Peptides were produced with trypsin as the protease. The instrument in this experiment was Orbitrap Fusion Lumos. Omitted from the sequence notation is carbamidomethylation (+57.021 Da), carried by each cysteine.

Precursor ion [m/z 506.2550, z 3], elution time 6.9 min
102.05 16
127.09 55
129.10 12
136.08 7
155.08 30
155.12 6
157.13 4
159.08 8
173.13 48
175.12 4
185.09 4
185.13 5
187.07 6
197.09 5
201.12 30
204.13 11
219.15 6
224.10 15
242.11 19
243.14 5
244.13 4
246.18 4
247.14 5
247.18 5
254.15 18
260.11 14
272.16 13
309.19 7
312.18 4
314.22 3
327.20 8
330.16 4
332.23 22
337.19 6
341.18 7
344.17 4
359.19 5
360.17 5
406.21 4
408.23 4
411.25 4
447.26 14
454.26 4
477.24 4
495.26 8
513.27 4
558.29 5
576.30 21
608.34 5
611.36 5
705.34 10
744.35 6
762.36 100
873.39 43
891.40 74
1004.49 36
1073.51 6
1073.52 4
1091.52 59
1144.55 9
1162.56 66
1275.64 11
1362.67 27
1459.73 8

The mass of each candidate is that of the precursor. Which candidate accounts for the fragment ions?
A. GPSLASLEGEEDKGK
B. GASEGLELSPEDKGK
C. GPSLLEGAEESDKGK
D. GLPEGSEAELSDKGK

GPSLASLEGEEDKGK, option A.

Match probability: 0.99
What each peak is: Imm-E at 102.05; a_2 at 127.09; y_1-H2O at 129.10; b_2 at 155.08; int. LA-CO at 157.13; int. AS at 159.08; int. SL-CO at 173.13; int. PS at 185.09; int. LA at 185.13; int. EG at 187.07; int. SL at 201.12; y_2 at 204.13; b_3-H2O at 224.10; b_3 at 242.11; int. DK at 244.13; int. SLA-H2O at 254.15; int. SLA at 272.16; y_3-H2O at 314.22; int. SLE at 330.16; y_3 at 332.23; b_4-H2O at 337.19; y_6-H2O^2+ at 344.17; int. SLAS at 359.19; b_5-H2O at 408.23; y_4 at 447.26; b_6-H2O at 495.26; b_6 at 513.27; y_5-H2O at 558.29; y_5 at 576.30; b_7-H2O at 608.34; y_6 at 705.34; y_7-H2O at 744.35; y_7 at 762.36; y_8-H2O at 873.39; y_8 at 891.40; y_9 at 1004.49; y_10-H2O at 1073.51; y_10 at 1091.52; y_11-H2O at 1144.55; y_11 at 1162.56; y_12 at 1275.64; y_13 at 1362.67; y_14 at 1459.73